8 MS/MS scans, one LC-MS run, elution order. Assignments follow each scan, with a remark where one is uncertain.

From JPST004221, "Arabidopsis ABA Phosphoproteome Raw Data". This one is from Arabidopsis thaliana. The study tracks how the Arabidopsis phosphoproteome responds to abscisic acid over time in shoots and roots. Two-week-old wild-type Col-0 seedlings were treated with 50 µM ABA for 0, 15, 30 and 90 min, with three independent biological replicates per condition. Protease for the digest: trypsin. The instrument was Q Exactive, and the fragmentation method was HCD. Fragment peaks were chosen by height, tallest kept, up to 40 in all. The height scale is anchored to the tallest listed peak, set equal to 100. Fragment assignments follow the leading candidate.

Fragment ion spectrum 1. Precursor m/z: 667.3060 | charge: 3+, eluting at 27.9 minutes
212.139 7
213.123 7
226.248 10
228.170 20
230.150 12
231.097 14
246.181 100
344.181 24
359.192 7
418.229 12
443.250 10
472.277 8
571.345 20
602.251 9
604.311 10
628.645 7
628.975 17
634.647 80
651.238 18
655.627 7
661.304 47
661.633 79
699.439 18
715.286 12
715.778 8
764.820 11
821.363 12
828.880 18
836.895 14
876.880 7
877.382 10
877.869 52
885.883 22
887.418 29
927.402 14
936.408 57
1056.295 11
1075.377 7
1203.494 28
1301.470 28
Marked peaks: 246.181 [y2 +VK], 418.229 [y4 +GD], 1075.377 [y9], 1301.470 [y11 +PE], 651.238 [y11(2+)], 715.286 [y12(2+) +K], 764.820 [y13(2+) +V], 821.363 [y14(2+) +I], 885.883 [y15(2+) +E], 936.408 [y16(2+) +T], 230.150 [b2 +KT], 359.192 [b3 +E], 472.277 [b4 +I], 571.345 [b5 +V], 699.439 [b6 +K], 877.869 [b15(2+)], 927.402 [b16(2+) +V], 228.170 [y2-H2O], 344.181 [y3-NH3], 1203.494 [y11-H3PO4], 602.251 [y11-H3PO4(2+)], 836.895 [y15-H3PO4(2+)], 876.880 [y15-H2O(2+)], 887.418 [y16-H3PO4(2+)], 212.139 [b2-H2O], 213.123 [b2-NH3], 828.880 [b15-H3PO4(2+)], 634.647 [prec-H3PO4(3+)], 661.633 [prec-NH3(3+)], 231.097 [int TE], 443.250 [int TEIV], 877.382 [y15-H2O(2+) isotope]
Interpretation: KTEIVKPESC[+57.0215]S[+79.9663]NEGDVK
Reliability: fair, 70%
Not ruled out: KTEIVKPES[+79.9663]C[+57.0215]SNEGDVK [speculative, 25%]
The peaks do not settle the modification site.
Neutral mass: 1998.896 Da

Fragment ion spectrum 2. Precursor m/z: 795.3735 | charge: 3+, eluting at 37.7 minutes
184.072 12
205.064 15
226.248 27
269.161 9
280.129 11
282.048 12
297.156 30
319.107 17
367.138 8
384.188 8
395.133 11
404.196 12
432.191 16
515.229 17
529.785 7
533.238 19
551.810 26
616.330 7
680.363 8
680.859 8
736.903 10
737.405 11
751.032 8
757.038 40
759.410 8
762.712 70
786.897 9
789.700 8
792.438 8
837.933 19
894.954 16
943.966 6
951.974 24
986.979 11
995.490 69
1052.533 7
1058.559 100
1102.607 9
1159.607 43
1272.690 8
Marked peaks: 792.438 [y8], 1102.607 [y11 +PGR], 551.810 [y11(2+)], 616.330 [y12(2+) +E], 680.363 [y13(2+) +Q], 736.903 [y14(2+) +I], 837.933 [y16(2+) +SD], 894.954 [y17(2+) +N], 951.974 [y18(2+) +N], 995.490 [y19(2+) +S], 282.048 [b2 +S[+79.9663]N], 395.133 [b3 +L], 986.979 [y19-NH3(2+)], 184.072 [b2-H3PO4], 297.156 [b3-H3PO4], 384.188 [b4-H3PO4], 367.138 [a3], 762.712 [prec-H3PO4(3+)], 789.700 [prec-NH3(3+)], 680.859 [y13(2+) isotope], 737.405 [y14(2+) isotope]
Interpretation: S[+79.9663]NLSNNSDIQEPGRPPAGHSVK
Reliability: good, 90%
Neutral mass: 2383.099 Da
Stretches of unproven order: S1-N2, S7-D8, P12-R14, P15-K22
Likely co-fragmented peptide: M[+15.9949]GNITPTTGTQGQIR (2+), giving 205.064 [b2], 319.107 [b3], 432.191 [b4], 533.238 [b5], 759.410 [y7], 1058.559 [y10], 1159.607 [y11], 1272.690 [y12]

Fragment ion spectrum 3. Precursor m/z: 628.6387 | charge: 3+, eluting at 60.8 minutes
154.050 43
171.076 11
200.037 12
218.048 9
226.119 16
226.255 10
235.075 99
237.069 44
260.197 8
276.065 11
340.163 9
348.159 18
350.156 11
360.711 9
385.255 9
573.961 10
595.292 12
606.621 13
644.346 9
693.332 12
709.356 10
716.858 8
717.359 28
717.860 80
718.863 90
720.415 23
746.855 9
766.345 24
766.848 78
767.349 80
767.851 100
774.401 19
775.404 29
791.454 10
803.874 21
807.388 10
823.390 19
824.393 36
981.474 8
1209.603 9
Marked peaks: 385.255 [y3 +PIR], 720.415 [y6 +PTH], 360.711 [y6(2+)], 791.454 [y7 +A], 693.332 [y12(2+)], 807.388 [y14(2+) +DI], 644.346 [y12-H3PO4(2+)]
Interpretation: AAQDIANS[+79.9663]ELAPTHPIR
Reliability: good, 90%
Neutral mass: 1882.894 Da
Stretches of unproven order: A1-Q3, D4-I5, A6-L10, P12-H14, P15-R17

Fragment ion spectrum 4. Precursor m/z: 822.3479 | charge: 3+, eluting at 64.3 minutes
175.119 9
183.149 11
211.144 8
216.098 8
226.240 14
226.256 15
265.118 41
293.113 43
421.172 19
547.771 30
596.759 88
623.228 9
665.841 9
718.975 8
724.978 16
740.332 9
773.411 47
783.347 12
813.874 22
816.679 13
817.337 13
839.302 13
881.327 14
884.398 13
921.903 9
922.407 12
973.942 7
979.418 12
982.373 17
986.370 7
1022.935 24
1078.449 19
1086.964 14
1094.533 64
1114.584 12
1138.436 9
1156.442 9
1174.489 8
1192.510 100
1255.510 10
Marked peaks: 175.119 [y1 +R], 881.327 [y7], 982.373 [y8 +T], 1192.510 [y10 +PL], 596.759 [y10(2+)], 740.332 [y13(2+) +STV], 813.874 [y14(2+) +F], 921.903 [y16(2+) +SE], 979.418 [y17(2+) +D], 1022.935 [y18(2+) +S], 1086.964 [y19(2+) +Q], 724.978 [y19(3+)], 293.113 [b2 +YE], 421.172 [b3 +Q], 623.228 [b5 +SD], 839.302 [b7 +SE], 986.370 [b8 +F], 783.347 [y7-H3PO4], 884.398 [y8-H3PO4], 1094.533 [y10-H3PO4], 1174.489 [y10-H2O], 547.771 [y10-H3PO4(2+)], 973.942 [y18-H3PO4(2+)], 1156.442 [b10-H2O], 1255.510 [b11-H2O], 265.118 [a2], 816.679 [prec-NH3(3+)], 183.149 [int PL-CO], 211.144 [int PL], 216.098 [int QS], 922.407 [y16(2+) isotope]
Interpretation: YEQSDSEFSTVPLTSSNS[+79.9663]NHR
Reliability: tentative, 60%
Not ruled out: YEQSDSEFSTVPLTSS[+79.9663]NSNHR [speculative, 25%]; YEQSDSEFSTVPLTS[+79.9663]SNSNHR [speculative, 10%]
The peaks do not settle the modification site.
Neutral mass: 2464.022 Da

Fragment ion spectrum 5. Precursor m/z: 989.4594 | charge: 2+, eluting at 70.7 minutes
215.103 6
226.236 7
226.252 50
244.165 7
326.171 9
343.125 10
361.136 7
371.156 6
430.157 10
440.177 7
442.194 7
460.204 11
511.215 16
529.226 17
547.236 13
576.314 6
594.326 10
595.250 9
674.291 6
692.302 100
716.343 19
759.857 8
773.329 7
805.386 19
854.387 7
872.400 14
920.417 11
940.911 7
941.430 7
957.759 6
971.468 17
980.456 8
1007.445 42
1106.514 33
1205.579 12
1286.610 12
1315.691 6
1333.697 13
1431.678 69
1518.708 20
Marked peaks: 244.165 [y2 +PK], 595.250 [y5 +PSS[+79.9663]], 692.302 [y6 +P], 805.386 [y7 +L], 920.417 [y8 +D], 1007.445 [y9 +S], 1106.514 [y10 +V], 1205.579 [y11 +V], 1431.678 [y13 +PE], 716.343 [y13(2+)], 1518.708 [y14 +S], 759.857 [y14(2+)], 215.103 [b2 +VD], 460.204 [b5 +SSA], 547.236 [b6 +S], 773.329 [b8 +PE], 872.400 [b9 +V], 971.468 [b10 +V], 1286.610 [b13 +SDL], 594.326 [y6-H3PO4], 674.291 [y6-H2O], 1333.697 [y13-H3PO4], 371.156 [b4-H2O], 442.194 [b5-H2O], 529.226 [b6-H2O], 854.387 [b9-H2O], 980.456 [prec-H2O(2+)], 326.171 [int PEV], 361.136 [int DSSA]
Interpretation: VDSSASPEVVSDLPPSS[+79.9663]PK
Reliability: fair, 75%
Not ruled out: VDSSASPEVVSDLPPS[+79.9663]SPK [speculative, 20%]
The peaks do not settle the modification site.
Neutral mass: 1976.904 Da

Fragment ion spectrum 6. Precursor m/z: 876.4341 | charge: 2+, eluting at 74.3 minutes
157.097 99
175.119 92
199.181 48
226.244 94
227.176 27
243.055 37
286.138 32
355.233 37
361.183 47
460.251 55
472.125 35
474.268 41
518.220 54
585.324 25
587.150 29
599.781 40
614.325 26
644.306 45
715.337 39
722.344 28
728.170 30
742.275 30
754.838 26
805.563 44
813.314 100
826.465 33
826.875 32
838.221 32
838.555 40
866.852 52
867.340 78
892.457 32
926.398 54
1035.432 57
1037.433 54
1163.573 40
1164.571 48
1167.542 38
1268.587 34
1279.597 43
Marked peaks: 175.119 [y1 +R], 460.251 [y4 +PTS], 742.275 [y6 +DS[+79.9663]], 813.314 [y7 +A], 926.398 [y8 +I], 1167.542 [y10 +LQ], 1268.587 [y11 +T], 227.176 [b2 +II], 355.233 [b3 +Q], 585.324 [b5 +ET], 826.465 [b7 +LQ], 644.306 [y6-H3PO4], 715.337 [y7-H3PO4], 1037.433 [y9-NH3], 754.838 [y13-NH3(2+)], 199.181 [a2], 286.138 [int PTS]
Interpretation: IIQETLQIADS[+79.9663]PTSR
Reliability: firm, 98%
Neutral mass: 1750.854 Da
Stretches of unproven order: L6-Q7, D10-S11, P12-S14

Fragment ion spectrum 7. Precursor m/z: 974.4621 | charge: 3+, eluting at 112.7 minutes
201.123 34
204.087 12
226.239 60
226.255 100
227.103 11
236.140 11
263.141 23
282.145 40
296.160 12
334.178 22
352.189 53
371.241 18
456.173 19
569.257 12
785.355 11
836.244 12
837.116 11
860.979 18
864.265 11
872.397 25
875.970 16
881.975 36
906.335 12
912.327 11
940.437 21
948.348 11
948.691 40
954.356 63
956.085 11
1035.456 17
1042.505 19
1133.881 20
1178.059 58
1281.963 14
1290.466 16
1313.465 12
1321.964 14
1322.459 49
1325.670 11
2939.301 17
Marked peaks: 785.355 [y7], 872.397 [y8 +S], 1035.456 [y9 +Y], 940.437 [y17(2+)], 1042.505 [b10], 1325.670 [b13 +PVS]
Interpretation: IEPSSNVDSLPVSPS[+79.9663]LALYSGGDYFAR
Reliability: tentative, 45%
Not ruled out: IEPSSNVDSLPVS[+79.9663]PSLALYSGGDYFAR [speculative, 10%]
The peaks do not settle the modification site.
Neutral mass: 2920.364 Da

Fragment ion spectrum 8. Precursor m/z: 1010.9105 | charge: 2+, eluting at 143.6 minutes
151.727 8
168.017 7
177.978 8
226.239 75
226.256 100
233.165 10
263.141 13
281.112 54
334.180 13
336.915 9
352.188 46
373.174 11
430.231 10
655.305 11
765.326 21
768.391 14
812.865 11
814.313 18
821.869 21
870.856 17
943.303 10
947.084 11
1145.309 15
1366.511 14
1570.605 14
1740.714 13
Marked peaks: 281.112 [y2 +FD], 655.305 [y6], 768.391 [y7 +L], 373.174 [b3 +KDE], 1366.511 [b12], 1570.605 [b14 +GF], 814.313 [b15(2+) +G], 1740.714 [b16 +L], 870.856 [b16(2+)], 765.326 [b15-H3PO4(2+)], 821.869 [b16-H3PO4(2+)]
Interpretation: KDEPAEES[+79.9663]DGDLGFGLFD
Reliability: good, 90%
Neutral mass: 2019.806 Da
Stretches of unproven order: K1-E3, P4-D11, G13-F14, F17-D18